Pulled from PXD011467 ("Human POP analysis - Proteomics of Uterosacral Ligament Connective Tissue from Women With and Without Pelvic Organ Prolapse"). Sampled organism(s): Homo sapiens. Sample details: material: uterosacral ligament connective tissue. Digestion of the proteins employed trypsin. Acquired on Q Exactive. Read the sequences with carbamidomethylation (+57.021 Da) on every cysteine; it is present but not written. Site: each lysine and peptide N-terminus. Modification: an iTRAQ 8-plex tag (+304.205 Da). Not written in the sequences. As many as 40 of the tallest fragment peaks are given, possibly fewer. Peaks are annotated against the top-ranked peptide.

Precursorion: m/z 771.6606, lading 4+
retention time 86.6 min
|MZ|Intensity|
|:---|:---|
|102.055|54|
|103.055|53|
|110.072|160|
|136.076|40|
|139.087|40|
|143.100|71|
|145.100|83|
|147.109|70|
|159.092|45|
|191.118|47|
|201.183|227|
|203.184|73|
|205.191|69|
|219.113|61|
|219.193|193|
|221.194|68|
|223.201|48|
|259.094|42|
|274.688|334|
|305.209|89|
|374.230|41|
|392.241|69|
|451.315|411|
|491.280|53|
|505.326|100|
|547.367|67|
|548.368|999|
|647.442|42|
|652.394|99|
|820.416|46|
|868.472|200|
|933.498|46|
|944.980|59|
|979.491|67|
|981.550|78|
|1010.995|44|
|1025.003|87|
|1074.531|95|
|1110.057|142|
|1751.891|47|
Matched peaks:
451.315	y(1)
548.368	y(2)
274.688	y(2)(2+)
647.442	y(3)
392.241	b(1)
505.326	b(2)
652.394	b(3)
868.472	b(5)
981.550	b(6)
1751.891	b(13)
944.980	b(14)(2+)
1025.003	b(15)(2+)
1074.531	b(16)(2+)
1110.057	b(17)(2+)
191.118	AF-CO internal
219.113	AF internal
102.055	immonium E
110.072	immonium H
305.209	cleaved tag
Call: SLFTDLEAENDVLHCVAFAVPK
ID confidence: very high
Lower-ranked matches: n/a
Molecular formula: C125[13C]14H219N33[15N]2O41S | Precursor mass error: -4.1 ppm | Explained intensity: 68% | Cleavages seen: 13 of 21 | Protein match: Alpha-2-macroglobulin (A2M, P01023) | Residues: 72-93 | Organism: Homo sapiens